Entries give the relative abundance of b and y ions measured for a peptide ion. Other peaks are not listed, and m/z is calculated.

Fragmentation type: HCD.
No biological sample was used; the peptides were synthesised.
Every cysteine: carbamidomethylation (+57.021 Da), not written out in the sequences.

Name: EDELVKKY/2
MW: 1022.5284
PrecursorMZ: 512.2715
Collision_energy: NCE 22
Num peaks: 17
182.081 70 y1
245.077 39 b2
310.176 51 y2
325.715 6 y5^2
374.119 40 b3
390.237 100 y6^2
421.735 35 b7^2
438.271 72 y3
447.750 59 y7^2
487.203 30 b4
537.340 62 y4
586.272 27 b5
650.424 41 y5
714.367 3 b6
779.466 43 y6
842.462 38 b7
894.493 6 y7

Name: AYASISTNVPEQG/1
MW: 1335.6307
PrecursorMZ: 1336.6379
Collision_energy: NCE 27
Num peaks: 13
204.098 8 y2
306.145 2 b3
393.177 6 b4
430.193 76 y4
506.261 8 b5
529.262 19 y5
593.293 4 b6
643.305 3 y6
744.352 5 y7
808.384 14 b8
831.384 5 y8
907.452 100 b9
1261.606 4 b12

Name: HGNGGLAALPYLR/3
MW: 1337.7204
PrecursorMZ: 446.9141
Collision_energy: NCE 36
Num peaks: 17
175.119 20 y1
195.088 6 b2
268.632 2 b6^2
274.663 16 y4^2
288.203 8 y2
304.151 3 b7^2
309.131 2 b3
366.152 4 b4
423.173 24 b5
451.266 17 y3
536.258 41 b6
548.319 100 y4
607.295 34 b7
661.403 8 y5
678.332 21 b8
732.440 11 y6
803.477 4 y7

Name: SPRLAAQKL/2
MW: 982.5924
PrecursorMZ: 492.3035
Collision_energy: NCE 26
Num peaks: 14
132.102 3 y1
260.197 21 y2
298.679 2 b6^2
341.193 2 b3
362.709 4 b7^2
388.255 1 y3
426.756 16 b8^2
454.277 2 b4
459.293 2 y4
525.314 10 b5
596.352 25 b6
643.414 1 y6
724.410 100 b7
852.505 4 b8

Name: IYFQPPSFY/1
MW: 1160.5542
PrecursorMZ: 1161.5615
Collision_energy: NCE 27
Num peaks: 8
277.155 5 b2
424.223 2 b3
513.234 4 y4
552.282 1 b4
610.287 100 y5
649.334 2 b5
738.346 1 y6
980.488 3 b8

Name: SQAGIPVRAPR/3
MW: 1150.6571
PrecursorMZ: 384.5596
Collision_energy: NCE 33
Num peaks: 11
175.119 8 y1
216.098 16 b2
272.172 3 y2
287.135 1 b3
343.209 5 y3
348.219 35 y6^2
404.761 3 y7^2
433.272 35 y8^2
468.791 100 y9^2
532.820 2 y10^2
695.431 11 y6

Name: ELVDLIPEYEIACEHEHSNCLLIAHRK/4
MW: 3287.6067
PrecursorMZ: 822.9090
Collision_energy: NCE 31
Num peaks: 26
243.134 39 b2
303.214 2 y2
342.202 11 b3
457.229 16 b4
511.310 16 y4
570.313 18 b5
624.394 9 y5
674.867 4 y11^2
683.397 4 b6
737.478 9 y6
739.388 4 y12^2
794.048 9 y19^3
807.918 9 y13^2
837.062 2 y20^3
869.413 100 y21^3
872.439 5 y14^2
907.107 9 y22^3
952.454 12 y15^2
987.973 33 y16^2
1044.515 18 y17^2
1109.036 9 y18^2
1124.636 2 y9
1190.568 21 y19^2
1211.668 4 y10
1255.089 9 y20^2
1303.616 28 y21^2

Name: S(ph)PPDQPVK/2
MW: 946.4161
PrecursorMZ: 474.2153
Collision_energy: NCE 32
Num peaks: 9
147.113 21 y1
246.181 2 y2
342.190 5 y6^2
343.234 23 y3
390.716 25 y7^2
471.293 12 y4
586.320 18 y5
683.372 100 y6
780.425 4 y7

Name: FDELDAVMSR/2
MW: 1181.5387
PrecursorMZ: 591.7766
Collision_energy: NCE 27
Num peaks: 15
175.119 3 y1
262.151 10 y2
263.103 56 b2
392.145 47 b3
393.191 29 y3
492.260 25 y4
505.229 8 b4
563.297 40 y5
620.256 4 b5
678.324 100 y6
691.293 4 b6
790.362 2 b7
791.408 53 y7
920.451 59 y8
1035.478 30 y9